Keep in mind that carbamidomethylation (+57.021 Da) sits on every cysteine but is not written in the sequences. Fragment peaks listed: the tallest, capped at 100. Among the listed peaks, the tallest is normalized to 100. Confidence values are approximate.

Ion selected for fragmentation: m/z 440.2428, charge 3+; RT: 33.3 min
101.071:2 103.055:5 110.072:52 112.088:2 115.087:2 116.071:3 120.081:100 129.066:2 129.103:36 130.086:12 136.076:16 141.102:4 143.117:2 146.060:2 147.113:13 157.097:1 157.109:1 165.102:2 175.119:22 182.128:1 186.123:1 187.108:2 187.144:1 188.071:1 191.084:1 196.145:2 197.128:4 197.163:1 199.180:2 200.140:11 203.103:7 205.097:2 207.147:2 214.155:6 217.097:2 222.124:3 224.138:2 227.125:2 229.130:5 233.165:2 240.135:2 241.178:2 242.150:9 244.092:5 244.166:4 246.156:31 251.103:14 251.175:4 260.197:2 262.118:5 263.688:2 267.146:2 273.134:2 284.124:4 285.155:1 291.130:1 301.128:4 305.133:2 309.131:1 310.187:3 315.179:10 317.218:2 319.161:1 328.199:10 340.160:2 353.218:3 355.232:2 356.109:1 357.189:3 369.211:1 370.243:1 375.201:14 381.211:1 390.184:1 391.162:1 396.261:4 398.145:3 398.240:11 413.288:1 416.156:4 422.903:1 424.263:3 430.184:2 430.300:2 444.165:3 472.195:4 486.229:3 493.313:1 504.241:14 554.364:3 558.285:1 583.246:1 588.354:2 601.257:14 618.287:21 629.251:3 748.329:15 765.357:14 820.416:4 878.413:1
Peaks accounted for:
175.119: y1
246.156: y2
375.201: y3
504.241: y4
618.287: y5
765.357: y6
200.140: b2
328.199: b3
554.364: b5
157.109: y1-H2O
229.130: y2-NH3
357.189: y3-H2O
486.229: y4-H2O
601.257: y5-NH3
301.128: y5-NH3(2+)
748.329: y6-NH3
182.128: b2-H2O
310.187: b3-H2O
214.155: int. QL-CO
242.150: int. QL
244.092: int. NE
262.118: int. FN
355.232: int. QLI
370.243: int. KQL
391.162: int. FNE
101.071: imm(Q)
112.088: imm(R-NH3)
120.081: imm(F)
Ranked matches:
* AKQLIFNEEAR: 0.50
* AKQLLFNEEAR: 0.50
The sequence fits with Ile and with Leu.
Precursor neutral mass: 1317.707 Da

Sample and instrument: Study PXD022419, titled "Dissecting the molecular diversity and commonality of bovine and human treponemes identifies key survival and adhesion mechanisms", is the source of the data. The sample: material: cell pellet. Protease used: trypsin. The data come from Q Exactive.